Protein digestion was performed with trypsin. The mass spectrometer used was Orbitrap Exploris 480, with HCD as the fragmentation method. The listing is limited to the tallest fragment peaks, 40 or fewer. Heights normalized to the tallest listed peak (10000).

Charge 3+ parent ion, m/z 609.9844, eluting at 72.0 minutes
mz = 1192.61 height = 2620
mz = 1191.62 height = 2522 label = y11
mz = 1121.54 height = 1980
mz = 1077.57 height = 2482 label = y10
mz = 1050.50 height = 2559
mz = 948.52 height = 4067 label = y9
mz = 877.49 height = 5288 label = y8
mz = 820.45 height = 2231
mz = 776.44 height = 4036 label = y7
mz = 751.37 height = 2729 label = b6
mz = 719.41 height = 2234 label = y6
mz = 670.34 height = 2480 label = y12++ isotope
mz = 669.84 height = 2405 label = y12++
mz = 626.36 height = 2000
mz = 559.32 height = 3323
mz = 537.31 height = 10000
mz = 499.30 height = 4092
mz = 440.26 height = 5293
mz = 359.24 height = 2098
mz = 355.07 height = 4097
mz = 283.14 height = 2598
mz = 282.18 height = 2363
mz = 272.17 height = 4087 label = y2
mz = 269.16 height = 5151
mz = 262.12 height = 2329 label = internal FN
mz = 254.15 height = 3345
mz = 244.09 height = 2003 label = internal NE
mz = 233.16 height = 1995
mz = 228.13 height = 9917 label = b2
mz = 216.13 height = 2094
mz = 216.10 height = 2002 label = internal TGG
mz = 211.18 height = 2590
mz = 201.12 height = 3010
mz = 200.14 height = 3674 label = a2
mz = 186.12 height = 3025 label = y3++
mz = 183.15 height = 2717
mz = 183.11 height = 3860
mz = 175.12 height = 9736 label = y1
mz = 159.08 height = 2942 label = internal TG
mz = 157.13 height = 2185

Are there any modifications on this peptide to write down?
The answer is no.

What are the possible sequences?
  INVYFNEATGGKYVPR	99%

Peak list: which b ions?
b2 and b6.

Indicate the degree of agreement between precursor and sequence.
Theory gives m/z 609.9845; the error is then -0.1 ppm.

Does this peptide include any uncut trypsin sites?
1: after K12.

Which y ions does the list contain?
y1, y2, y3, y6, y7, y8, y9, y10, y11 and y12.